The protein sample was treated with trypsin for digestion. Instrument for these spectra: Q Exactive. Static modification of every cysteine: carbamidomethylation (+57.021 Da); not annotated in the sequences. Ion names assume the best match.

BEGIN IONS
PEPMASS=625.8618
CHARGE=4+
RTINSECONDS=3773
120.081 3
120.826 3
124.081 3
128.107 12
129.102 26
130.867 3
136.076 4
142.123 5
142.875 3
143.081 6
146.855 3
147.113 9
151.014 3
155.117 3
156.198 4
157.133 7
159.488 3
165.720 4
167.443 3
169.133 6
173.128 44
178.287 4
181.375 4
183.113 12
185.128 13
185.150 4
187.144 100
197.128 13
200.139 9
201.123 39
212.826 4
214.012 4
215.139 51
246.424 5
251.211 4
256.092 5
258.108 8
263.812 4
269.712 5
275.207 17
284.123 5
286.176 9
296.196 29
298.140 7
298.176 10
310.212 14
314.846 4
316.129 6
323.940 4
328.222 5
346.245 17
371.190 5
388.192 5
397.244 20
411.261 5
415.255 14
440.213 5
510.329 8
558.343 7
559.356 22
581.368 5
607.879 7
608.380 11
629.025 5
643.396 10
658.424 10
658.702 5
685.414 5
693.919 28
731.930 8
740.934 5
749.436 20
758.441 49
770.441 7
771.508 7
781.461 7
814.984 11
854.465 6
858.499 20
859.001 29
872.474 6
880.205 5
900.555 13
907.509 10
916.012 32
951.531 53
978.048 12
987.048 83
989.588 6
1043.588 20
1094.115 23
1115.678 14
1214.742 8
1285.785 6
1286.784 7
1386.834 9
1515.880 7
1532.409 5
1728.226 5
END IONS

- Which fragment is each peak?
  147.11 (y1+), 275.21 (y2+), 346.25 (y3+), 559.36 (y5+), 658.42 (y6+), 771.51 (y7+), 900.56 (y8+), 1115.68 (y10+), 558.34 (y10++), 1214.74 (y11+), 607.88 (y11++), 1285.79 (y12+), 643.40 (y12++), 1386.83 (y13+), 693.92 (y13++), 1515.88 (y14+), 758.44 (y14++), 814.98 (y15++), 858.50 (y16++), 916.01 (y17++), 951.53 (y18++), 987.05 (y19++), 1043.59 (y20++), 1094.12 (y21++), 201.12 (b2+), 415.26 (b4+), 872.47 (b9+), 129.10 (y1-H2O+), 749.44 (y14-H2O++), 978.05 (y19-H2O++), 183.11 (b2-H2O+), 296.20 (b3-H2O+), 397.24 (b4-H2O+), 510.33 (b5-H2O+), 581.37 (b6-H2O+), 854.47 (b9-H2O+), 173.13 (a2+), 143.08 (int(AA)), 157.13 (int(IA-CO)), 185.13 (int(IA)), 187.14 (int(TI-CO)), 197.13 (int(TI-H2O)), 200.14 (int(AK)), 215.14 (int(TI)), 258.11 (int(AAD)), 286.18 (int(TIA)), 310.21 (int(ITI-H2O)), 328.22 (int(ITI)), 371.19 (int(IAAD)), 859.00 (y16++ 13C), 1286.78 (y12+ 13C)

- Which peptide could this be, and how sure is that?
  VTITIAADSIETAVKSELVNVAKK [0.99]